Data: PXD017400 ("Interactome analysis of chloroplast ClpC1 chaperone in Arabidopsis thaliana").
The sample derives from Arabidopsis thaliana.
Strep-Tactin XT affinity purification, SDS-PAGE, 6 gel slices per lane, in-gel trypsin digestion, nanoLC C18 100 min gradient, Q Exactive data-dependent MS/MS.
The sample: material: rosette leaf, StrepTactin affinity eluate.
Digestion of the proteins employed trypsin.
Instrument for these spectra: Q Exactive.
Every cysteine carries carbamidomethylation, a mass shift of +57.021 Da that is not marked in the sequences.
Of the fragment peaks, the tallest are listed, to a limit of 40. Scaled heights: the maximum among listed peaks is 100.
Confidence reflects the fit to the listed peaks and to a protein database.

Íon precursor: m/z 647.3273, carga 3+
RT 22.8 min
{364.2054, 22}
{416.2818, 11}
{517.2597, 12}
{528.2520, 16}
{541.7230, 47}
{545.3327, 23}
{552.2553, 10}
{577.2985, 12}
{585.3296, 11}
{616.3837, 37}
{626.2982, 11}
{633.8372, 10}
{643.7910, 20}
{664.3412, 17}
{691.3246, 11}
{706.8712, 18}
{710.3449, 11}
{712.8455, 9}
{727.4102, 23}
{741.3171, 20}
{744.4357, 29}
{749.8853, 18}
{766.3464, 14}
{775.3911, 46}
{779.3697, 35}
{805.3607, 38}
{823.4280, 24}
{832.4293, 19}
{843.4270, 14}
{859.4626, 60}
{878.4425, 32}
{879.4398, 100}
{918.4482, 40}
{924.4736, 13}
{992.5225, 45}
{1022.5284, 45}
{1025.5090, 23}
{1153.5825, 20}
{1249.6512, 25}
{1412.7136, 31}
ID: NYLHYNLYDQAEKLR (confidence 0.99)
PTMs: none | Calculated monoisotopic mass: 1938.9588 Da | Precursor mass error: +0.6 ppm | Intensity explained: 49% | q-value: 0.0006
Matched peaks: y4+ = 545.33; y5+ = 616.38; y6+ = 744.44; y7+ = 859.46; y8+ = 1022.53; y10+ = 1249.65; y11+ = 1412.71; y11++ = 706.87; y12++ = 775.39; y12+++ = 517.26; b4+ = 528.25; b5+ = 691.32; b6+ = 805.36; b7+ = 918.45; y6-NH3+ = 727.41; y6-NH3++ = 364.21; y13-NH3++ = 823.43